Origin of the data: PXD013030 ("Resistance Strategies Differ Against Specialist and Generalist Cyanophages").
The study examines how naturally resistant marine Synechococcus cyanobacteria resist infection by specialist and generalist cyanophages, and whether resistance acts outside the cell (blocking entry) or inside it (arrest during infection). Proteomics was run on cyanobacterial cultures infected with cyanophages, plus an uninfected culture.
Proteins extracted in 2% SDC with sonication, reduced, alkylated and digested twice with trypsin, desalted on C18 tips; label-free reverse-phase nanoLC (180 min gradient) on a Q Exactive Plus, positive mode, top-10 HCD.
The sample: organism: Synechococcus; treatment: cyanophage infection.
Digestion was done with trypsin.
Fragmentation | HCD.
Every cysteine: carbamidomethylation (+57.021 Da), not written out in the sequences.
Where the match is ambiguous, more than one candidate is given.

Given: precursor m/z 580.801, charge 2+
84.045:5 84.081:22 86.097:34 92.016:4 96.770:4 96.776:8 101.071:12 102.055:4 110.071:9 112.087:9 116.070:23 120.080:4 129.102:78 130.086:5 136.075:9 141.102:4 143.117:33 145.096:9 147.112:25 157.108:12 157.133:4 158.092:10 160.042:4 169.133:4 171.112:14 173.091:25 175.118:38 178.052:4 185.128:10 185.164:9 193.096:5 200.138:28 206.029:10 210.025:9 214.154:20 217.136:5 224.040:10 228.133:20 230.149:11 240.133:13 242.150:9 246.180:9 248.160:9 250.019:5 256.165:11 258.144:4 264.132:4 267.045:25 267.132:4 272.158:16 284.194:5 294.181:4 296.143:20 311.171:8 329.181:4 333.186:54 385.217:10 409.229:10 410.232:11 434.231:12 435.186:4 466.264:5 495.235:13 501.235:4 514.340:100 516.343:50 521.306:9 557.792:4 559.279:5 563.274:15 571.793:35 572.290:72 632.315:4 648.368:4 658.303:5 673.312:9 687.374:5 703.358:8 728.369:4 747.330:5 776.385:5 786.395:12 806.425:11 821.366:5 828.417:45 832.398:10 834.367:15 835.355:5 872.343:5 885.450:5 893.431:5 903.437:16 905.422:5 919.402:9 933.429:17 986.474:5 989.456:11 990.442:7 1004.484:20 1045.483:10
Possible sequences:
1) RVEVAASDSAR - 0.98
Modified residues: none; Elemental formula: C46H81N17O18; Theoretical neutral mass: 1159.5945 Da; Intensity explained: 25%; Bond coverage: 5 of 10; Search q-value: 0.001; Peptide ends: one end was not made by the enzyme; Residues whose order the peaks leave open: V4-D8, S9-A10
Ions assigned: E-H2O immonium = 84.045 | E immonium = 102.055 | R-NH3 immonium = 112.087 | y1-H2O = 157.108 | y1-NH3 = 158.092 | y1 = 175.118 | internal VAA = 242.150 | internal VAAS = 329.181 | y3 = 333.186 | b3 = 385.217 | prec-H2O^2 = 571.793 | prec-NH3^2 = 572.290 | y8 = 776.385 | b8 = 828.417 | y9 = 905.422 | b10 = 986.474 | y10 = 1004.484